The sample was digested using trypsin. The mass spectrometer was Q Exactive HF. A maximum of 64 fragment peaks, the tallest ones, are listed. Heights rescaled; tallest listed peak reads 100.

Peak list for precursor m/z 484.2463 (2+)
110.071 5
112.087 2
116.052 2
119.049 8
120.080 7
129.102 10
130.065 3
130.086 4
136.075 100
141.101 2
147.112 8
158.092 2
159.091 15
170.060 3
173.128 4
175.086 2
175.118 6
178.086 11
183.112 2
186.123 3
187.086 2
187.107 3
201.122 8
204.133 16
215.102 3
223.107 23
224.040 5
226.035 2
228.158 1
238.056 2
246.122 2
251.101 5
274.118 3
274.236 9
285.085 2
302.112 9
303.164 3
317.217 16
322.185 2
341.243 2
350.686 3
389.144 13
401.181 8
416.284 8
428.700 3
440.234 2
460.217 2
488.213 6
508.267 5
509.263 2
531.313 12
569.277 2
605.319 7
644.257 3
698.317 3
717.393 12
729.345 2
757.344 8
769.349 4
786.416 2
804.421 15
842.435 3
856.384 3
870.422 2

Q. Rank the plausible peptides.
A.
  YSWDVLGK, 0.99

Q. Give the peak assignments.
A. y1 147.112, y2 204.133, y3 317.217, y4 416.284, y5 531.313, y6 717.393, y7 804.421, b2 251.101, y1-H2O 129.102, y1-NH3 130.086, y2-H2O 186.123, y2-NH3 187.107, y6-NH3(2+) 350.686, y7-H2O 786.416, a2 223.107, internal-DV 215.102, internal-SW-CO 246.122, internal-SW 274.118, internal-WD 302.112, internal-SWD 389.144, internal-WDV 401.181, internal-SWDV 488.213, Imm-Y 136.075, Imm-W 159.091

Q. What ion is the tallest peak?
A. m/z 136.075: Imm-Y, the immonium ion of tyrosine.

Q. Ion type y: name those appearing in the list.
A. y1, y2, y3, y4, y5, y6 and y7.

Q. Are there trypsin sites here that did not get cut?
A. Zero missed sites.